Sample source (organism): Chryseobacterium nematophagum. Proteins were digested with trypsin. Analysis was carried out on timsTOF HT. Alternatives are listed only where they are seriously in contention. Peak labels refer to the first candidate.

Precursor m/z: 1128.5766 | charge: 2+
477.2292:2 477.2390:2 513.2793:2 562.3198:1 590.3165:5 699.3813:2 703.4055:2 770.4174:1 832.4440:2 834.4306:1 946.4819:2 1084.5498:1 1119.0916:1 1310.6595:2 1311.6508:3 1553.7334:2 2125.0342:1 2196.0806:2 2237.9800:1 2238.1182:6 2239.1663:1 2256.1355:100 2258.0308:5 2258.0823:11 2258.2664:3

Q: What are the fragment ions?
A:
513.2793: y4
699.3813: y6
770.4174: y7
1084.5498: y9
1310.6595: y11
1553.7334: y13
477.2390: b4
590.3165: b5
703.4055: b6
832.4440: b7
946.4819: b8
2125.0342: y18-H2O
2256.1355: precursor

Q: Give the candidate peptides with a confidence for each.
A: ITDFILENPEWQASVQTHK [99%]

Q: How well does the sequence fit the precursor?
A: Using the theoretical m/z of 1128.5684, one obtains an error of +7.3 ppm.

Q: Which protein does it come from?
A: 7-carboxy-7-deazaguanine synthase (queE, A0A3M7LGA7), residues 186 to 204.

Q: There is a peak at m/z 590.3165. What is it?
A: mz=590.3165; ion=b5; description=the first 5 residues (ITDFI), charge 1+